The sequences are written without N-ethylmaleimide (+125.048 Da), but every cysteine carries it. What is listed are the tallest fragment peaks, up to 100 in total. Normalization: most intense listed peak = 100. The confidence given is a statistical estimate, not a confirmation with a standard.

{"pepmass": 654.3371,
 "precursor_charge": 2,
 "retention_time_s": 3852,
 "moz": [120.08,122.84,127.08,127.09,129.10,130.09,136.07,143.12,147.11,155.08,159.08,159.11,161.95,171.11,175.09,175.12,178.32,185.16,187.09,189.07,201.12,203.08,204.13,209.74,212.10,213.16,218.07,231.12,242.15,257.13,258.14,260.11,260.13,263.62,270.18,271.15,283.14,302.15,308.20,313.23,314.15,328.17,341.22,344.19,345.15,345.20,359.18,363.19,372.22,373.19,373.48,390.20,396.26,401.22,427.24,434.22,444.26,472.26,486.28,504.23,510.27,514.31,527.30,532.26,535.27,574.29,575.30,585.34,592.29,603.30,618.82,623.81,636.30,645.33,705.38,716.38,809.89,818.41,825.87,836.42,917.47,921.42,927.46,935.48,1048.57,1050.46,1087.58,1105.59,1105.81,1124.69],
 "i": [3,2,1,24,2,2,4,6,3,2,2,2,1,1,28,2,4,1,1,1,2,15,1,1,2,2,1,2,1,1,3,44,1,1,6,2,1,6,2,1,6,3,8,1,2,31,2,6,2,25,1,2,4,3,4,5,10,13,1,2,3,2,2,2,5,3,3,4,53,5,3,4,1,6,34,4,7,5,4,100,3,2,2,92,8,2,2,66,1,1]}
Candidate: AMGLVMLGTASEK
Estimated confidence: 99%
Modified residues: none | Monoisotopic mass: 1306.6625 Da | Precursor error: -2.2 ppm | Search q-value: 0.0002 | Neutral mass: 1306.660 Da | Residues the ladder does not order: S11-E12
Explained peaks: 147.11 -> y1 | 363.19 -> y3 | 434.22 -> y4 | 535.27 -> y5 | 592.29 -> y6 | 705.38 -> y7 | 836.42 -> y8 | 935.48 -> y9 | 1048.57 -> y10 | 1105.59 -> y11 | 618.82 -> y12²⁺ | 203.08 -> b2 | 260.11 -> b3 | 373.19 -> b4 | 472.26 -> b5 | 603.30 -> b6 | 716.38 -> b7 | 129.10 -> y1-H2O | 130.09 -> y1-NH3 | 258.14 -> y2-H2O | 818.41 -> y8-H2O | 917.47 -> y9-H2O | 1087.58 -> y11-H2O | 175.09 -> a2 | 345.20 -> a4 | 444.26 -> a5 | 575.30 -> a6 | 645.33 -> p-H2O²⁺ | 143.12 -> internal GL-CO | 159.08 -> internal GT | 171.11 -> internal GL | 185.16 -> internal LV-CO | 189.07 -> internal MG | 213.16 -> internal LV | 231.12 -> internal VM | 270.18 -> internal GLV | 302.15 -> internal MGL | 401.22 -> internal MGLV

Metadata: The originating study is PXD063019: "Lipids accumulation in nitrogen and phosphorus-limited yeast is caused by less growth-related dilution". The study's record names Yarrowia lipolytica and Rhodotorula toruloides. Experimental condition: strain: IFO0880; material: cells; method: label-free data-dependent acquisition, Orbitrap Fusion Lumos. Proteins were proteolysed with trypsin. The experiment used HCD for fragmentation.